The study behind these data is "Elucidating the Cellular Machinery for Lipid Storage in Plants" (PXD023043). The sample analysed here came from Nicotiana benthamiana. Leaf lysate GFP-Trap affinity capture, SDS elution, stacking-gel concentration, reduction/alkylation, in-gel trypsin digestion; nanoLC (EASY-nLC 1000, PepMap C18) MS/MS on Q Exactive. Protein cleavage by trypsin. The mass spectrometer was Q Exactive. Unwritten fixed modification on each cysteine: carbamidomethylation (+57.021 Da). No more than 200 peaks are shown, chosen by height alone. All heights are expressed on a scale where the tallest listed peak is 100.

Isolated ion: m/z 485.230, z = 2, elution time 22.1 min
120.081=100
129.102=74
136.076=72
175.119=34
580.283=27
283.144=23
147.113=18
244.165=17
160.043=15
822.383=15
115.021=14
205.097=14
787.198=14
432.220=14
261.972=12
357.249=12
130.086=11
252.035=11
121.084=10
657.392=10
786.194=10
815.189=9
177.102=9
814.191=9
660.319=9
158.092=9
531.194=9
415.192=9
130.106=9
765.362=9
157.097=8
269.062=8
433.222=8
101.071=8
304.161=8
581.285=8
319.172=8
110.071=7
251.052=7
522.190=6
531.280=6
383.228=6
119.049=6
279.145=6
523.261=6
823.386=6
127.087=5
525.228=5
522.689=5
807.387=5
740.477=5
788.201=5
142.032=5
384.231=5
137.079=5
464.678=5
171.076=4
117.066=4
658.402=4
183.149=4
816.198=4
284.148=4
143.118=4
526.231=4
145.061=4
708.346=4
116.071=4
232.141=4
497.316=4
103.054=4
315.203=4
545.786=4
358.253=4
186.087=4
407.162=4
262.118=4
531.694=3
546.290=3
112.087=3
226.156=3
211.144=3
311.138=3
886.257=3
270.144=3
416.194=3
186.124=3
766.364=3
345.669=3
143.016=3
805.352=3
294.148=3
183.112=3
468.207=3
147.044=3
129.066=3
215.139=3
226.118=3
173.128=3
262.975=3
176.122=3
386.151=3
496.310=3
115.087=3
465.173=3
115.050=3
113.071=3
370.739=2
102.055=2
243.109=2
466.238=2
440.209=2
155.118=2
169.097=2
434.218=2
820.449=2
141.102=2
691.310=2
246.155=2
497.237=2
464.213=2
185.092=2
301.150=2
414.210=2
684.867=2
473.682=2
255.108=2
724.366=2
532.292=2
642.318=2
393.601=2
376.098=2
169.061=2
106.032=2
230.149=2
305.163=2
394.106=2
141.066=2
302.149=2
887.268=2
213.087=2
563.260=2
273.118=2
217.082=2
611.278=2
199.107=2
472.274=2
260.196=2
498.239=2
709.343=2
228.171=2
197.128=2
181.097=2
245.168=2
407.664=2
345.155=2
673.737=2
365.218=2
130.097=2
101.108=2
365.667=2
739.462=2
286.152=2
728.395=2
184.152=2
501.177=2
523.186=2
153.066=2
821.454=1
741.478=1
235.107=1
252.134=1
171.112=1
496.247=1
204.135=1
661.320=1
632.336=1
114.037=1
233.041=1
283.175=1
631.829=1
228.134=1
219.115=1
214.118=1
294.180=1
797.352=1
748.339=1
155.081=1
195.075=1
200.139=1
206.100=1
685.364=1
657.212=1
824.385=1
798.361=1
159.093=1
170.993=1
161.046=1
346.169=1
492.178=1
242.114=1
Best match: FGGQGGFSGR
Chance of being right: 99%
PTMs: none
Chemical formula: C42H60N14O13
Explained intensity: 28%
Stretches of unproven order: none
Marked peaks: 101.071 [imm Q], 112.087 [imm R-NH3], 120.081 [imm F], 121.084 [imm F isotope], 158.092 [y1-NH3], 159.093 [y1-NH3 isotope], 175.119 [y1], 176.122 [y1 isotope], 177.102 [a2], 205.097 [b2], 206.100 [b2 isotope], 232.141 [y2], 243.109 [internal-GGQ], 262.118 [b3], 302.149 [y3-NH3], 319.172 [y3], 345.669 [y7-H2O^2], 346.169 [y7-H2O^2 isotope], 466.238 [y4], 523.261 [y5], 563.260 [y6-NH3], 580.283 [y6], 581.285 [y6 isotope], 691.310 [y7-NH3], 708.346 [y7], 709.343 [y7 isotope], 748.339 [y8-NH3], 765.362 [y8], 766.364 [y8 isotope], 805.352 [y9-NH3], 822.383 [y9], 823.386 [y9 isotope], 824.385 [y9 2nd isotope]